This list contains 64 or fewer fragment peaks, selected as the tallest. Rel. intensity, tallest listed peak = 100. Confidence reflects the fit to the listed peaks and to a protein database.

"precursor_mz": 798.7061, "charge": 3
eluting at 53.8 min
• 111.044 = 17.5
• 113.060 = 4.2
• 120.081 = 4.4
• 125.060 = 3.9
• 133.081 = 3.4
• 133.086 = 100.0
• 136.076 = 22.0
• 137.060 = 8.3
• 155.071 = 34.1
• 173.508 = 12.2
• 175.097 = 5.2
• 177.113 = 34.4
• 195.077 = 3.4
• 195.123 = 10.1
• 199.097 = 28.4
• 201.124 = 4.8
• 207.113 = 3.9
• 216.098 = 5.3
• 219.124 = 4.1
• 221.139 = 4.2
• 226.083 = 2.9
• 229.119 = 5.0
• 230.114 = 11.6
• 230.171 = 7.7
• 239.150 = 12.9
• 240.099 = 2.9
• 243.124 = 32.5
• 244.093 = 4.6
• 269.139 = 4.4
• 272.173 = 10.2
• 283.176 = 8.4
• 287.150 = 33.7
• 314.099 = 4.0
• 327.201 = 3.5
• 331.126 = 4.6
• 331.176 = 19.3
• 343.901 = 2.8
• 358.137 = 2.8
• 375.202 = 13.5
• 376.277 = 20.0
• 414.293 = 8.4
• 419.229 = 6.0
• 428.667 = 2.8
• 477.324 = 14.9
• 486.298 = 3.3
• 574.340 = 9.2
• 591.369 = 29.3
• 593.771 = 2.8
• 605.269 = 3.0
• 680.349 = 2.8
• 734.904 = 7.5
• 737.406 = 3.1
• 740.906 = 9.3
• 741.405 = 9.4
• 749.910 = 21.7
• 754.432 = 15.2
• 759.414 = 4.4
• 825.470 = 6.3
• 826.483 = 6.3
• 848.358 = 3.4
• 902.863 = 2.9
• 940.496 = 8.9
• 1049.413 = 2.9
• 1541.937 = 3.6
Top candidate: TQFNNNEYSQDLDAYNTK(tmt) (very high)
PTMs: a TMT 6/10/11-plex tag on K18; Molecular formula: C100[13C]4H153N26[15N]O38; Precursor error: -0.4 ppm; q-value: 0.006; Protein's organism: Homo sapiens; Measured neutral mass: 2393.096 Da; Order not fixed by the main ion series: T1-Q2, F3-N5, N6-E7, Y8-L12
Peak identities:
* 376.28 = y1 +K(tmt)
* 477.32 = y2 +T
* 591.37 = y3 +N
* 754.43 = y4 +Y
* 825.47 = y5 +A
* 940.50 = y6 +D
* 230.11 = b2 +TQ
* 605.27 = b5 +FNN
* 848.36 = b7 +NE
* 574.34 = y3-NH3
* 737.41 = y4-NH3
* 331.13 = internal SQD
* 358.14 = internal NNE
* 120.08 = F immonium
* 136.08 = Y immonium
* 230.17 = whole tag

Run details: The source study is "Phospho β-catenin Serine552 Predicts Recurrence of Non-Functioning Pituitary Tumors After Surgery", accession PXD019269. The analysed material came from Homo sapiens. The sample: material: pituitary tumour tissue; clinical group: non-functioning pituitary tumour; extract: TiO2 phosphopeptide enrichment; tmt channels: non-invasive/non-recurrent (126), invasive (127, 129), recurrent (130); fraction: bRPLC fraction 5. Digestion protease: trypsin. MS instrument: LTQ Orbitrap | fragmentation: HCD.